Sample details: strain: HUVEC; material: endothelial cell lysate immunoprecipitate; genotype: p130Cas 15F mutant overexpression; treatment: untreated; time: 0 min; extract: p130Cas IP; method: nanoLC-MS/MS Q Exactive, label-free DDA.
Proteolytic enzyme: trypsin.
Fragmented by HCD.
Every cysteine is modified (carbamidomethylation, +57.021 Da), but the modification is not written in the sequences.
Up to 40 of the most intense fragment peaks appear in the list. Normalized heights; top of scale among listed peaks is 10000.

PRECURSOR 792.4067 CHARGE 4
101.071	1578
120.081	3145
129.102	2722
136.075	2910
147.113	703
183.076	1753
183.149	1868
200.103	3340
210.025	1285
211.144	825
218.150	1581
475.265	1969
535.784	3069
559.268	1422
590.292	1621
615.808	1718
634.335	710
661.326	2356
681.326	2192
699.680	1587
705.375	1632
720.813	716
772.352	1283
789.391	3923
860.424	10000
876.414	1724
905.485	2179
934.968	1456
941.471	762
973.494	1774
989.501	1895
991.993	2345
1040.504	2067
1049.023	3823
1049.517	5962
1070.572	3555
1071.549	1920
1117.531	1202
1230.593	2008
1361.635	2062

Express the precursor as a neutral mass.
3165.598 Da, obtained as 4 × (m/z − 1.00728).

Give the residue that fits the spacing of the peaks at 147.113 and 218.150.
The spacing of 71.037 matches alanine (A), whose residue mass is 71.037.

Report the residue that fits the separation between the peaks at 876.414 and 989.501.
The residue mass of leucine or isoleucine (L/I) is 113.084, which matches the gap of 113.087.

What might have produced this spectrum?
AQQAADKYLYVDKNFINNPLAQADWAAK
Confidence: confident

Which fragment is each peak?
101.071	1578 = immonium Q
120.081	3145 = immonium F
129.102	2722 = y1-18
136.075	2910 = immonium Y
147.113	703 = y1
183.076	1753 = b2-17
183.149	1868 = int PL-28
200.103	3340 = b2
210.025	1285 = n/a
211.144	825 = int PL
218.150	1581 = y2
475.265	1969 = y4
535.784	3069 = y10(2+)
559.268	1422 = n/a
590.292	1621 = y5
615.808	1718 = n/a
634.335	710 = n/a
661.326	2356 = y6
681.326	2192 = n/a
699.680	1587 = b18(3+)
705.375	1632 = n/a
720.813	716 = n/a
772.352	1283 = y7-17
789.391	3923 = y7
860.424	10000 = y8
876.414	1724 = b8
905.485	2179 = n/a
934.968	1456 = b16(2+)
941.471	762 = n/a
973.494	1774 = n/a
989.501	1895 = b9
991.993	2345 = b17(2+)
1040.504	2067 = b18-17(2+)
1049.023	3823 = b18(2+)
1049.517	5962 = b18(2+)+i
1070.572	3555 = y10
1071.549	1920 = n/a
1117.531	1202 = n/a
1230.593	2008 = n/a
1361.635	2062 = n/a

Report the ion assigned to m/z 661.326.
m/z 661.326 is identified as y6, representing the last 6 residues (ADWAAK), charge 1+.